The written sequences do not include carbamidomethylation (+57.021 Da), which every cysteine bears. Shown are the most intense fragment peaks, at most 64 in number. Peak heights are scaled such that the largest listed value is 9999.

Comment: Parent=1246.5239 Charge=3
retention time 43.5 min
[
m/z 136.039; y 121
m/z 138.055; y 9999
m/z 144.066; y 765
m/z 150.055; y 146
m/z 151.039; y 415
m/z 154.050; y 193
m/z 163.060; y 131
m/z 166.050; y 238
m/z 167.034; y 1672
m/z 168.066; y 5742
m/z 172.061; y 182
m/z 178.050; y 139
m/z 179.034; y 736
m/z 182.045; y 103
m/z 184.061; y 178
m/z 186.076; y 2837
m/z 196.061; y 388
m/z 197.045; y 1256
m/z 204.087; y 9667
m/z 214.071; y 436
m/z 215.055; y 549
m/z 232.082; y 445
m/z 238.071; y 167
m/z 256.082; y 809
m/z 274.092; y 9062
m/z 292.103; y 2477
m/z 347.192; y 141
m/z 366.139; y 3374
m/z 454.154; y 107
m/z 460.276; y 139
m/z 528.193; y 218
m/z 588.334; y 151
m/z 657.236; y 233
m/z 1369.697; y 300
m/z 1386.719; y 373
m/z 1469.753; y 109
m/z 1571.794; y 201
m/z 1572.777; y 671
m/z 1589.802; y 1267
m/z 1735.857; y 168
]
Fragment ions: y3 +AEK = 347.192, y4 +L = 460.276, y5 +Q = 588.334, HexNAc fragment oxonium = 138.055, HexNAc fragment oxonium = 144.066, HexNAc-2H2O oxonium = 168.066, HexNAc-H2O oxonium = 186.076, HexNAc oxonium = 204.087, NeuAc-H2O oxonium = 274.092, NeuAc oxonium = 292.103, HexHexNAc oxonium = 366.139, Hex2HexNAc oxonium = 528.193, HexHexNAcNeuAc oxonium = 657.236, Y0 = 1386.719, Y1 = 1589.802, Y1+Fuc = 1735.857
Match: QELN(+2350.83)NSLQLAEK
ID confidence: 0.90
Molecular formula: C148H245N23O87 | Theoretical neutral mass: 3736.5454 Da | Mass error: +1.2 ppm | Matched intensity: 83% | Cleavages seen: 3 of 11 | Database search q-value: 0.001 | From protein: Clusterin (CLU, Q29482) | Observed mass: 3736.550 Da | Stretches of unproven order: Q1-L7, A10-K12

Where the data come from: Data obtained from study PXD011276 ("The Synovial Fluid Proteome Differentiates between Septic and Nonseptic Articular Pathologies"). Taxonomy: Equus caballus. Sample details: material: synovial fluid; health: osteochondrosis; extract: ProteoMiner low-abundance protein enrichment, on-bead tryptic digest. Protease for the digest: trypsin. Mass spectrometer used: Q Exactive.